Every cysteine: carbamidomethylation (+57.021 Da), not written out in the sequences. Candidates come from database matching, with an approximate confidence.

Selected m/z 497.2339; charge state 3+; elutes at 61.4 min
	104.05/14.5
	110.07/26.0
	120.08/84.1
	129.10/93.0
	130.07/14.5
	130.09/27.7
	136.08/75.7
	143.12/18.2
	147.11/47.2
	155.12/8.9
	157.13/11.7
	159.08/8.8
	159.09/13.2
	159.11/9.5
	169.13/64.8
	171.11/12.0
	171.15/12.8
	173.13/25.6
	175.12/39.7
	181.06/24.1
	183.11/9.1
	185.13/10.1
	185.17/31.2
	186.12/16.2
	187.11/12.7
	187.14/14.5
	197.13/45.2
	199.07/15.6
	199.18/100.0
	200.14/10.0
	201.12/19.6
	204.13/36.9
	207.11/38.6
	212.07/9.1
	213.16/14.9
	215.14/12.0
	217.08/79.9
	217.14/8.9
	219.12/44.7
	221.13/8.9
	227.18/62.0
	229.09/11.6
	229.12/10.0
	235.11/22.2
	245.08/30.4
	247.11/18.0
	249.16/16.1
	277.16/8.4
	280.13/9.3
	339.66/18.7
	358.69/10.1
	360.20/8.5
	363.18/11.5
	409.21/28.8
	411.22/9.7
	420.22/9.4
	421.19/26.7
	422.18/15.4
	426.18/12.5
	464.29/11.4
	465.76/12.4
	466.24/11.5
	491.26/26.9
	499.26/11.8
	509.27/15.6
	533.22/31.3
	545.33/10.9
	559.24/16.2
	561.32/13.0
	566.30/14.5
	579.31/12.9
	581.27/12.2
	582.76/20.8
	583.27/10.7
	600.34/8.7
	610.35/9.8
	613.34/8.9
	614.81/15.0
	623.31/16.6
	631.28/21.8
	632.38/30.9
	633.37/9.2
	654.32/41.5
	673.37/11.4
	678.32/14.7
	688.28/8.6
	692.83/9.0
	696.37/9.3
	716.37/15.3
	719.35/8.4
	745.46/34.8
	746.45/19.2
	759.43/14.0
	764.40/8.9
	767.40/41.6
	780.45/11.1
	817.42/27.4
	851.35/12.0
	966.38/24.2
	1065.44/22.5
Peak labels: [(147.11, "y1 +K"), (204.13, "y2 +G"), (159.11, "y3++ +I"), (464.29, "y4 +F"), (579.31, "y5 +D"), (716.37, "y6 +H"), (358.69, "y6++"), (817.42, "y7 +T"), (409.21, "y7++"), (465.76, "y8++ +I"), (509.27, "y9++ +S"), (566.30, "y10++ +N"), (623.31, "y11++ +N"), (245.08, "b2 +DE"), (129.10, "y1-H2O"), (130.09, "y1-NH3"), (186.12, "y2-H2O"), (187.11, "y2-NH3"), (614.81, "y11-NH3++"), (217.08, "a2"), (110.07, "immonium H"), (120.08, "immonium F")]
Leading candidate: DENNSITHDFIGK (prob. 99%)
Modified residues: none
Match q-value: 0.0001
Stretches of unproven order: D1-E2

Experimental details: The digesting enzyme was trypsin.